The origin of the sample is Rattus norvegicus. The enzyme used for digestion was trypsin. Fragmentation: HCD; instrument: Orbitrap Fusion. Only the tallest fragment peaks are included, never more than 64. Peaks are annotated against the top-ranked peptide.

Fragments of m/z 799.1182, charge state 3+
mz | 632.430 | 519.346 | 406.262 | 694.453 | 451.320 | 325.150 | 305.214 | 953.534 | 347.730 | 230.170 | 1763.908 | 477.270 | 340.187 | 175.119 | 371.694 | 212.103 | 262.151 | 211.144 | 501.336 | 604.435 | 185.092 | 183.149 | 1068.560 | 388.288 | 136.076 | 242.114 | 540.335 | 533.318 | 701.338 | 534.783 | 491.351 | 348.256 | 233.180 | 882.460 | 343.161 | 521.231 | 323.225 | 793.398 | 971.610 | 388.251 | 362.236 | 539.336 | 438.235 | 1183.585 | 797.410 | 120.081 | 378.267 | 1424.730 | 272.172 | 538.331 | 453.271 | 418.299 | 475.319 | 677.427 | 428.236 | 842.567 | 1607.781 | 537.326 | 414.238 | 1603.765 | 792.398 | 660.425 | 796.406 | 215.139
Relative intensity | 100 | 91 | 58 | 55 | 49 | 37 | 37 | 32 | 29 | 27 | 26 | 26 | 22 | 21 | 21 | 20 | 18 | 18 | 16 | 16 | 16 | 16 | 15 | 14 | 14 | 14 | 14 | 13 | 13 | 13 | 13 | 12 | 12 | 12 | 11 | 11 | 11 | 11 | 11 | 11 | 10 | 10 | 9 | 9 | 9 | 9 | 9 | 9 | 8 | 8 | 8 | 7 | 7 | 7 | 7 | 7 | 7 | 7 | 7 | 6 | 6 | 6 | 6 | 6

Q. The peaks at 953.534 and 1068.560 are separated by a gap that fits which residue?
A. With a residue mass of 115.027, aspartate (D) matches the gap of 115.026.

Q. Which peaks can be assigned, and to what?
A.
| m/z | ion |
|---|---|
| 183.149 | internal LP-CO |
| 211.144 | internal LP |
| 305.214 | whole tag |
| 340.187 | internal PLE |
| 347.730 | y3²⁺ |
| 378.267 | a1 |
| 406.262 | b1 |
| 451.320 | y1 |
| 453.271 | internal LPLE |
| 477.270 | y6²⁺ |
| 491.351 | a2 |
| 501.336 | b2-H2O |
| 519.346 | b2 |
| 534.783 | y7²⁺ |
| 604.435 | a3 |
| 632.430 | b3 |
| 677.427 | y3-NH3 |
| 694.453 | y3 |
| 842.567 | b5 |
| 882.460 | y13²⁺ |
| 953.534 | y6 |
| 971.610 | b6 |
| 1068.560 | y7 |
| 1183.585 | y8 |
| 1424.730 | y10 |
| 1763.908 | y13 |

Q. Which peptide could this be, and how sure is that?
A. (+304.21)-TLLPLELQDDGSDSRK(+304.21) (99%)

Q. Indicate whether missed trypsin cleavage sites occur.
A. Missed after R15; count 1.